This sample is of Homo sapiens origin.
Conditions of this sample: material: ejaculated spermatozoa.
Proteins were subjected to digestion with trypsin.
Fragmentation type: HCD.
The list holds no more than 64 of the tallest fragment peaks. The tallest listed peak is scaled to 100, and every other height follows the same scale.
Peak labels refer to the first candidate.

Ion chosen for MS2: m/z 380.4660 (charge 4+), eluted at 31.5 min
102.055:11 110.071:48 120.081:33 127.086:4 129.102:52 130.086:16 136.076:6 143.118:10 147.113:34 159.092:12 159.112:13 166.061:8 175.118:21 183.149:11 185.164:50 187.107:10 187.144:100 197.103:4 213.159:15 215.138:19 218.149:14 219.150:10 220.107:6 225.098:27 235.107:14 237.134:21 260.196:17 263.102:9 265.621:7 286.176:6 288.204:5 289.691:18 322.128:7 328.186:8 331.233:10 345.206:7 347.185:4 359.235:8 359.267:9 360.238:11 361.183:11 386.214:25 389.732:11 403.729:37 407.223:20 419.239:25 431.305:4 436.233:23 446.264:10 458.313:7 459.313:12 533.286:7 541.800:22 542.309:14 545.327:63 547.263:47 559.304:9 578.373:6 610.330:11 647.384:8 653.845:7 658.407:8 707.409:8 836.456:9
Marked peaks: y1 +K 147.113; y3 +KR 431.305; y4 +F 578.373; y4(2+) 289.691; y5 +E 707.409; y6 +E 836.456; y8(2+) +FV 541.800; y9(2+) +H 610.330; y9(3+) 407.223; y10(2+) +S 653.845; y10(3+) 436.233; b2 +LV 213.159; y1-H2O 129.102; y1-NH3 130.086; y5-H2O(2+) 345.206; y8-NH3(2+) 533.286; b4-H2O 419.239; a2 185.164; immonium E 102.055; immonium H 110.071; immonium F 120.081
Sequence: LVSHFVEEFKRK
Reliability: 99%
Modifications: none; Formula: C71H111N19O18; Share of listed intensity explained: 39%; Source protein: Heat shock 70 kDa protein 1-like (HSPA1L, P34931); Protein positions: 239-250; Taxon: Homo sapiens